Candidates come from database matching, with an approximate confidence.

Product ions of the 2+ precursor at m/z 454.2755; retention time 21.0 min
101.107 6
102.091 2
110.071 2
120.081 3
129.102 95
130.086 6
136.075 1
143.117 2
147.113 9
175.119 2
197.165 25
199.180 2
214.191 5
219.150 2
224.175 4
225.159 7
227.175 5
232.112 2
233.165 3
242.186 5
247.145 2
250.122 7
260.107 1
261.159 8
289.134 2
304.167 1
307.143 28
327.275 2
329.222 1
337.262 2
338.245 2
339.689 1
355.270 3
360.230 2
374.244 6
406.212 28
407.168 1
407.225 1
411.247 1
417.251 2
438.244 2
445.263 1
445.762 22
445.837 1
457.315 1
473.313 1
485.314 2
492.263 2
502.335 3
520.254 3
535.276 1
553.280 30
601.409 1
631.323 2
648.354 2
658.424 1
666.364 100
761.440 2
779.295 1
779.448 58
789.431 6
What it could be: {"KILFVGCK": "very high, 99%"}
Modified residues: none
Precursor error: +0.4 ppm
Intensity explained: 88%
Backbone bonds with an ion: 7 of 7
Source protein: Small ribosomal subunit protein uS2 (rpsB, B2UPX6)
Residues: 66-73
Order not shown by the fragments: none
Labelled peaks: 101.107 a(1), 120.081 imm F, 129.102 y(1)-H2O, 130.086 y(1)-NH3, 147.113 y(1), 199.180 IL-CO internal, 214.191 a(2), 219.150 FV-CO internal, 224.175 b(2)-H2O, 225.159 b(2)-NH3, 227.175 IL internal, 232.112 y(2)-H2O, 233.165 LF-CO internal, 242.186 b(2), 247.145 FV internal, 250.122 y(2), 260.107 VGC internal, 261.159 LF internal, 289.134 y(3)-H2O, 304.167 FVG internal, 307.143 y(3), 327.275 a(3), 337.262 b(3)-H2O, 338.245 b(3)-NH3, 355.270 b(3), 360.230 LFV internal, 374.244 ILF internal, 406.212 y(4), 417.251 LFVG internal, 445.762 p-NH3++, 473.313 ILFV internal, 485.314 b(4)-NH3, 502.335 b(4), 553.280 y(5), 601.409 b(5), 658.424 b(6), 666.364 y(6), 761.440 b(7), 779.448 y(7)

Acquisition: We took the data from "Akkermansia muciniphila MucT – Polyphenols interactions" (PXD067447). Sample organism: Akkermansia muciniphila ATCC BAA-835. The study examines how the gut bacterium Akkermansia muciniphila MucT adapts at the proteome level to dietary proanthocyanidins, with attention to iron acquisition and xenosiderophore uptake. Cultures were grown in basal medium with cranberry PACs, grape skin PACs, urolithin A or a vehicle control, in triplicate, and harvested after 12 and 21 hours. Sample details: strain: MucT (ATCC BAA-835); material: cells; medium: basal medium; treatment: vehicle control; time: 21 h. Enzyme used for proteolysis: trypsin. These are HCD spectra acquired on Orbitrap Exploris 480.